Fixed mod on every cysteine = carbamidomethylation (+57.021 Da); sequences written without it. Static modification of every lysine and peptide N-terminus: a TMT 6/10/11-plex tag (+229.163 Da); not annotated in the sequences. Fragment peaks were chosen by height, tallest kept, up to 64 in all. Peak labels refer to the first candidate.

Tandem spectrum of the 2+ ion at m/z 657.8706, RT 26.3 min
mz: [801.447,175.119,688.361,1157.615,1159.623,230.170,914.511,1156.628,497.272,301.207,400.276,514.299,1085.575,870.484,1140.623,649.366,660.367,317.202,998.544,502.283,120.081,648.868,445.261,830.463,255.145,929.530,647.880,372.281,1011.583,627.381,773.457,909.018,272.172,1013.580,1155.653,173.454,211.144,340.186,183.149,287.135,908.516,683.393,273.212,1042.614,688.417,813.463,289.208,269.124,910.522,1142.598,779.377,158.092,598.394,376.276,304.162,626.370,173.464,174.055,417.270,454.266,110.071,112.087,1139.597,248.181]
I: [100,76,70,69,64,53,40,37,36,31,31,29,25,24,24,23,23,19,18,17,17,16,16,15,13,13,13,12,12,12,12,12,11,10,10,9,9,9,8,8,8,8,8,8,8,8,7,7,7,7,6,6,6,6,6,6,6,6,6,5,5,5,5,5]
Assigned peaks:
b5: 801.447
y1: 175.119
b4: 688.361
whole tag: 230.170
y4-NH3: 497.272
y4: 514.299
y7: 870.484
b8: 1140.623
parent-NH3 2+: 649.366
a4: 660.367
b1: 317.202
y8: 998.544
b3: 502.283
parent-H2O 2+: 648.868
b2: 445.261
b7: 1011.583
y5: 627.381
a5: 773.457
int(LP): 211.144
int(PLE): 340.186
int(LP-CO): 183.149
y2-NH3: 287.135
y6: 813.463
a1: 289.208
y1-NH3: 158.092
y2: 304.162
a2: 417.270
Imm-R-NH3: 112.087
Sequence: SQGWLPLER (confident)
Mods: only the fixed ones | Mass error: -2.1 ppm | Matched intensity: 54% | Source protein: Protein SPATA31F1 (SPATA31F1, Q6ZU69) | Residues: 84-92 | Measured neutral mass: 1313.727 Da | Residues whose order the peaks leave open: P6-L7
Likely interfering peptide: AVPEGFVIPR [z=2] - y2 272.172, b2 400.276, b4 626.370, b5 683.393, y6 688.417, b6 830.463, y8 914.511, b7 929.530, y9 1013.580, b8 1042.614

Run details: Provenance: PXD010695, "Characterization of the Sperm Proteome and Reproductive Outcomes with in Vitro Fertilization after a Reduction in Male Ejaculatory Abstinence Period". Source organism: Homo sapiens. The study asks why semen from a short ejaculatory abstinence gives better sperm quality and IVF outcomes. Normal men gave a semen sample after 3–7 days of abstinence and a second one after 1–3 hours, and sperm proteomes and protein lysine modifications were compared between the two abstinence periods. Recorded for this sample: material: sperm from semen; clinical group: normal. Digestion of the proteins employed trypsin. The instrument in this experiment was Orbitrap Fusion; ions were fragmented by HCD.